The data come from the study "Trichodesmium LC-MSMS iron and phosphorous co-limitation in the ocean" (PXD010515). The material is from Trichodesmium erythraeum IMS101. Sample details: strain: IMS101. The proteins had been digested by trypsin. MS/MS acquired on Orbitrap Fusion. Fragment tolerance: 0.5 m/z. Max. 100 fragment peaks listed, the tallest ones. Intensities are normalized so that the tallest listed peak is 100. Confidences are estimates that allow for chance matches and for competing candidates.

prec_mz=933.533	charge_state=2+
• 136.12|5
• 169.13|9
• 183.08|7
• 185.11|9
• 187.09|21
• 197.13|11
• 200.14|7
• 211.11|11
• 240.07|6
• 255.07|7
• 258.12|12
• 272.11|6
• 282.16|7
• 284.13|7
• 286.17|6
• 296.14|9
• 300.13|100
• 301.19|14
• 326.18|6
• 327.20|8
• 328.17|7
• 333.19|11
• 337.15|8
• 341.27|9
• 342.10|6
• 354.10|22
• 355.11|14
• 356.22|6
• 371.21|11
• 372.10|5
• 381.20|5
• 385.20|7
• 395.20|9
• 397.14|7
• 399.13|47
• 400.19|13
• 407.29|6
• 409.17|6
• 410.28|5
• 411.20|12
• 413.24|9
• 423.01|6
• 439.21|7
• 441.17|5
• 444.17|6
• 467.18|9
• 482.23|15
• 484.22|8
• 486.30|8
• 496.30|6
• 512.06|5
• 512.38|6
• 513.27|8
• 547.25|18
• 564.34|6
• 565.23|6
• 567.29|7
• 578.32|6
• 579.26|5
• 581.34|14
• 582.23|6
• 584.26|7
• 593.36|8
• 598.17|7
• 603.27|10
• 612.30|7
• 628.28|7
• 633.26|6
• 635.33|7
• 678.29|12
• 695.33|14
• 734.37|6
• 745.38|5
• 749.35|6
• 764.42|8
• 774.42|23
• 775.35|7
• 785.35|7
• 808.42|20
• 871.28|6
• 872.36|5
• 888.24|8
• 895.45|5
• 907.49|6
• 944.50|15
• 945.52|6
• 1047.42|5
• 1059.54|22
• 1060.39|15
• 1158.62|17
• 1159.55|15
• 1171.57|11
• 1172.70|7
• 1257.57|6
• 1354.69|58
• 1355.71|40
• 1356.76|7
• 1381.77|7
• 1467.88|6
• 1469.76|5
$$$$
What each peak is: [(333.19, "y3+"), (547.25, "y5+"), (774.42, "y7+"), (944.50, "y9+"), (1059.54, "y10+"), (1158.62, "y11+"), (1354.69, "y13+"), (1467.88, "y14+"), (734.37, "y14++"), (187.09, "b2+"), (300.13, "b3+"), (399.13, "b4+"), (512.38, "b5+"), (169.13, "b2-H2O+"), (282.16, "b3-H2O+"), (381.20, "b4-H2O+"), (272.11, "a3+"), (371.21, "a4+"), (484.22, "a5+"), (581.34, "a6+"), (400.19, "b4+ isotope"), (775.35, "y7+ isotope"), (945.52, "y9+ isotope"), (1060.39, "y10+ isotope"), (1159.55, "y11+ isotope"), (1355.71, "y13+ isotope")]
Putative IDs:
* DALVLPVVDAVNIVDSVK - near certain
Molecular formula: C84H144N20O27
Bonds covered: 10 of 17
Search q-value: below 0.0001
Protein match: Glycosyltransferase-like (Tery_0631, Q118K1)
Taxon: Trichodesmium erythraeum
Neutral mass: 1865.051 Da
Stretches of unproven order: D1-A2, P6-V7, A10-V11, N12-I13, V14-D15, S16-K18